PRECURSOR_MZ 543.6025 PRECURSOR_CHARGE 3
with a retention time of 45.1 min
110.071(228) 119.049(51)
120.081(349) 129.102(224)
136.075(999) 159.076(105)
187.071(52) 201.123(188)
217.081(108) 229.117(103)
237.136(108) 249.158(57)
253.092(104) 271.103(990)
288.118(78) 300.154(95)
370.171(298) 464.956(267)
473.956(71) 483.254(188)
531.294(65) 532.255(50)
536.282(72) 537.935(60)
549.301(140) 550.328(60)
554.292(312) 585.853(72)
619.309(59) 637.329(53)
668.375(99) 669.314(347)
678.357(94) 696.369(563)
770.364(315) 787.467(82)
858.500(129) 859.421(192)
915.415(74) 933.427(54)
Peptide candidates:
1. KYLGSFYTDALVHD, probability 99%
PTMs: none
Mass error: -1.6 ppm
Matched intensity: 76%
Bond coverage: 8 of 13
Order not fixed by the main ion series: K1-S5, H13-D14
Fragment ions:
110.071(228) [imm. H] 119.049(51) [n/a]
120.081(349) [imm. F] 129.102(224) [n/a]
136.075(999) [imm. Y] 159.076(105) [int DA-CO]
187.071(52) [int DA] 201.123(188) [n/a]
217.081(108) [int TD] 229.117(103) [n/a]
237.136(108) [n/a] 249.158(57) [n/a]
253.092(104) [y2-H2O] 271.103(990) [y2]
288.118(78) [int TDA] 300.154(95) [int DAL]
370.171(298) [y3] 464.956(267) [n/a]
473.956(71) [n/a] 483.254(188) [y4]
531.294(65) [b5-H2O] 532.255(50) [n/a]
536.282(72) [y5-H2O] 537.935(60) [n/a]
549.301(140) [b5] 550.328(60) [n/a]
554.292(312) [y5] 585.853(72) [n/a]
619.309(59) [n/a] 637.329(53) [n/a]
668.375(99) [a6] 669.314(347) [y6]
678.357(94) [b6-H2O] 696.369(563) [b6]
770.364(315) [y7] 787.467(82) [n/a]
858.500(129) [n/a] 859.421(192) [n/a]
915.415(74) [y8-H2O] 933.427(54) [y8]

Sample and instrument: The material is from Homo sapiens. MS2 fragmentation method: HCD.